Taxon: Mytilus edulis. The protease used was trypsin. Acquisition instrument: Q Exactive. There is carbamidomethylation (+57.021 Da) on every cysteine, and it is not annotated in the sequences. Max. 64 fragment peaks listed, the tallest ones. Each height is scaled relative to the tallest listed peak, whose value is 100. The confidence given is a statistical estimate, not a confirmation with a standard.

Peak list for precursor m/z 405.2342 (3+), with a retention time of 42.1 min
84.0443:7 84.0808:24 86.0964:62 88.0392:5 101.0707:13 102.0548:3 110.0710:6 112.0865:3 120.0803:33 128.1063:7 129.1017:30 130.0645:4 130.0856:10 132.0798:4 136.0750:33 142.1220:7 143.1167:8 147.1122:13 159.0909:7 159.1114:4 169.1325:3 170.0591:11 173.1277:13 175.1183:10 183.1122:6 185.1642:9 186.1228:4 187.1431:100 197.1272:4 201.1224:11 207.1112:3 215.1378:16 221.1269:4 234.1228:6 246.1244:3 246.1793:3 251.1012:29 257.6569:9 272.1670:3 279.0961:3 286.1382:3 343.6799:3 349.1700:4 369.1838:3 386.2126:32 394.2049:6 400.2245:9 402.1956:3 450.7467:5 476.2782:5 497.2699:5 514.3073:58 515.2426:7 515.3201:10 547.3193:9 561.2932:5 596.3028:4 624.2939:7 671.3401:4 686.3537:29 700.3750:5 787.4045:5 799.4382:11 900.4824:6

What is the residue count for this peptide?
11 residues.

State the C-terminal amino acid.
Lysine (K)

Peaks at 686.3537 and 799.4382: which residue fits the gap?
That is a gap of 113.0845, so it matches leucine or isoleucine (L/I) (residue mass 113.0841).

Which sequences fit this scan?
TIVTIGDPNRK (confidence 99%)

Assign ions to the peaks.
84.08 immonium K-NH3; 86.10 immonium L/I; 88.04 immonium D; 112.09 immonium R-NH3; 129.10 y1-H2O; 130.09 y1-NH3; 147.11 y1; 173.13 VT-CO internal; 183.11 VT-H2O internal; 187.14 a2; 197.13 b2-H2O; 201.12 VT internal; 215.14 b2; 257.66 y4++; 286.14 IGD internal; 343.68 y6++; 400.22 y7++; 450.75 y8++; 514.31 y4; 686.35 y6; 799.44 y7; 900.48 y8

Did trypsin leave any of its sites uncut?
1, on the C-terminal side of R10.

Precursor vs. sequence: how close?
The expected m/z is 405.2348, making the error -1.5 ppm.

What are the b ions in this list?
b2.